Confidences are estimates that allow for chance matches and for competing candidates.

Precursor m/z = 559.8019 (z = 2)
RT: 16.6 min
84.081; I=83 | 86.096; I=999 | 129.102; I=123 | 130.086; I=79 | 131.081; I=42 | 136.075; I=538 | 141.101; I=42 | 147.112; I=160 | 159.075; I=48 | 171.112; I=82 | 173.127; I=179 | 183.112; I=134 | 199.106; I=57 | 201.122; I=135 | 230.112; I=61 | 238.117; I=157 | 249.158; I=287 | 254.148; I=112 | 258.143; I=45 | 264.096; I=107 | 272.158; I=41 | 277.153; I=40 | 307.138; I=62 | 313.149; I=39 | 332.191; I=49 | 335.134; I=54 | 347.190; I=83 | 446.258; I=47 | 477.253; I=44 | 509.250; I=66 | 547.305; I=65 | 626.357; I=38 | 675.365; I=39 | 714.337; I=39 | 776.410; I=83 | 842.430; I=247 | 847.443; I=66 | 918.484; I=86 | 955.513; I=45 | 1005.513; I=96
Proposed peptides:
1. ISAATQTVAEK	high, 99%
Modified residues: none
Molecular formula: C47H83N13O18
Precursor error: -7.7 ppm
Matched intensity: 60%
Bond coverage: 9 of 10
Protein match: Putative Periplasmic chaperone Skp (NITMOv2_1689, A0A0K2GB62)
Protein's organism: Nitrospira moscoviensis
Observed mass: 1117.589 Da
Assigned peaks:
147.11 y1
347.19 y3
446.26 y4
547.31 y5
675.37 y6
776.41 y7
847.44 y8
918.48 y9
1005.51 y10
201.12 b2
272.16 b3
129.10 y1-H2O
130.09 y1-NH3
258.14 y2-H2O
183.11 b2-H2O
254.15 b3-H2O
173.13 a2
131.08 SA-CO internal
159.08 SA internal
171.11 VA internal
230.11 TQ internal
84.08 Imm-K-NH3
86.10 Imm-L/I

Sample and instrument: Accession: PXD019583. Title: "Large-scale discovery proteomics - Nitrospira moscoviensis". This sample is of Nitrospira moscoviensis origin. Enzyme: trypsin. Data acquired on Q Exactive.